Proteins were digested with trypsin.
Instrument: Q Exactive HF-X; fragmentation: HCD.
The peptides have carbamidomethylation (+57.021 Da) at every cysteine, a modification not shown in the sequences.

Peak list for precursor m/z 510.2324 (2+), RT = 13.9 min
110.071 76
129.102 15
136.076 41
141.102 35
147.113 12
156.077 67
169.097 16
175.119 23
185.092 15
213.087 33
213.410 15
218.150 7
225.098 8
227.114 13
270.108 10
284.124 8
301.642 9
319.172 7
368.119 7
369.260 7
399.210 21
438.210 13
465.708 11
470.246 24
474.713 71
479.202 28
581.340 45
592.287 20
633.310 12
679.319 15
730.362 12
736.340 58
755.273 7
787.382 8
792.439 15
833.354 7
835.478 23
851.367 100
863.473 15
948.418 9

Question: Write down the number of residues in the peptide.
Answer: Residues: 10.

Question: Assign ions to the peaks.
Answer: 175.119 (y1 +R) | 319.172 (y3 +SG) | 479.202 (y4 +C) | 592.287 (y5 +I) | 679.319 (y6 +S) | 736.340 (y7 +G) | 851.367 (y8 +D) | 948.418 (y9 +P) | 474.713 (y9++) | 169.097 (b2 +AP) | 284.124 (b3 +D) | 833.354 (y8-H2O) | 465.708 (y9-H2O++) | 141.102 (a2) | 185.092 (PD-CO internal) | 213.087 (PD internal) | 270.108 (PDG internal)

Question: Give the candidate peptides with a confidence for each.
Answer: APDGSICSGR
Posterior probability: 99%
Runners-up: none

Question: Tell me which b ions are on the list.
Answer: b2 and b3.

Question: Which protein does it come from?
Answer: Integrin beta-like protein 1 (XELAEV_18015636mg, A0A974HWL7), residues 51 to 60.

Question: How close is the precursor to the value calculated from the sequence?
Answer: Error in ppm: +0.1 (calculated m/z 510.2324).